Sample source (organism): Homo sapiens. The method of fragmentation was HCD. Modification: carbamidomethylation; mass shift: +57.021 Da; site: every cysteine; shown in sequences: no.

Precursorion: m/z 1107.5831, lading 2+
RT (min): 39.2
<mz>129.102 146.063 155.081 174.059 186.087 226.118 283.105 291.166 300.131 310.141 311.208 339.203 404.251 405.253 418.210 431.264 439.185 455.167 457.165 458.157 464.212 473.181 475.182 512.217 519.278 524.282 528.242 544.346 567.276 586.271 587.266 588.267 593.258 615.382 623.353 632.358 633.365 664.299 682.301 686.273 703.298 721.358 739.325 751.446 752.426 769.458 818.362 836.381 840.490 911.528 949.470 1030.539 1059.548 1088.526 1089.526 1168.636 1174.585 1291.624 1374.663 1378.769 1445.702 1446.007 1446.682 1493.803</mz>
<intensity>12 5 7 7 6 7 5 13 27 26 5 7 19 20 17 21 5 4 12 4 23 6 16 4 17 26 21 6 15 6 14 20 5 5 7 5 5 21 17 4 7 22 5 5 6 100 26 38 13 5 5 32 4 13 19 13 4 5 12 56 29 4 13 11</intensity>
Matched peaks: y4 (431.264), y5 (544.346), y6 (615.382), y8 (769.458), y9 (840.490), y10 (911.528), y13 (1168.636), y15 (1378.769), y16 (1493.803), y21++ (1030.539), b2 (155.081), b5 (464.212), b6 (593.258), b7 (721.358), b8 (836.381), b12 (1174.585), b14 (1374.663), b15 (1445.702), y1-H2O (129.102), y8-NH3 (752.426), y14-H2O++ (632.358), b8-H2O (818.362), GQ internal (186.087), APG internal (226.118), PPD internal (310.141), PLGA internal (339.203), PPDE internal (439.185), PGALGQ internal (524.282), PPDEK internal (567.276)
Call: PGPPDEKDPLGAEAAPGALGQVK (probable)
Modifications: none
Chemical formula: C97H156N26O33
Calculated monoisotopic mass: 2213.1328 Da
Error: +8.5 ppm
Bond coverage: 13 of 22
Source protein: Microprocessor complex subunit DGCR8 (DGCR8, Q8WYQ5)
Stretches of unproven order: P1-G2, P3-D5, P9-L10, G11-A12, P16-G17, G20-K23